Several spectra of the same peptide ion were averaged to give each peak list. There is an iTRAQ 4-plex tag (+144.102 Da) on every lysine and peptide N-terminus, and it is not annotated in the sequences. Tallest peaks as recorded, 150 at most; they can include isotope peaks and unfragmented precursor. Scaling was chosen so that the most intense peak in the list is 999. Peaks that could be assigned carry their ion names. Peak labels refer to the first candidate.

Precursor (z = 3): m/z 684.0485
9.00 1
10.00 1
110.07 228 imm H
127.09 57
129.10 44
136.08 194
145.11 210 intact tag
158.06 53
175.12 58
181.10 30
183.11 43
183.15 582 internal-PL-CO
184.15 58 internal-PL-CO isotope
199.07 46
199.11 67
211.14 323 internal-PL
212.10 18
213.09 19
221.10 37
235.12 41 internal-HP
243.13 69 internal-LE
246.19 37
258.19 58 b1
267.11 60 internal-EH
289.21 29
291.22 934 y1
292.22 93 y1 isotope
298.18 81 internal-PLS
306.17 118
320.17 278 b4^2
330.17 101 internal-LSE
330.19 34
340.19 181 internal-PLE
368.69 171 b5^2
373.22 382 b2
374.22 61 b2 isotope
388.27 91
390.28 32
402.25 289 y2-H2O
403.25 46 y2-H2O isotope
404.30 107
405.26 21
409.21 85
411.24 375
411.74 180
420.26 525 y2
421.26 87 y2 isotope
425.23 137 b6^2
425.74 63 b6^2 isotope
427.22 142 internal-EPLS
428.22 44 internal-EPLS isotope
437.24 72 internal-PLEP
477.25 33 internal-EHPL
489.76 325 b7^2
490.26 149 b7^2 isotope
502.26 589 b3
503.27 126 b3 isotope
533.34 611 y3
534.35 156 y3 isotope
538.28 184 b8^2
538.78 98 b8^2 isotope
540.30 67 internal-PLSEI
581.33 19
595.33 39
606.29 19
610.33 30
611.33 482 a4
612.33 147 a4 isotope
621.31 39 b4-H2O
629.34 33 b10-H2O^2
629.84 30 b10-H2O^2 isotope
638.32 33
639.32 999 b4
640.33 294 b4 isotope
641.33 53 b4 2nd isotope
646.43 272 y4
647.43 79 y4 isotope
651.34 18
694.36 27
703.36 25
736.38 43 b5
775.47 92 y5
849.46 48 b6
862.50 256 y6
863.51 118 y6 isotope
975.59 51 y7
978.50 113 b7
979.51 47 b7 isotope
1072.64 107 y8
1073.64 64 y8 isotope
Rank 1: IDEHPLEPLSEIIEK
How sure: near certain
PTMs: only the fixed ones
Calculated monoisotopic mass: 2049.1238 Da
Explained intensity: 85%
Cleavages seen: 14 of 14
Residues the ladder does not order: none

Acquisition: This sample is of Plasmodium falciparum origin. Peptide fragmentation: HCD.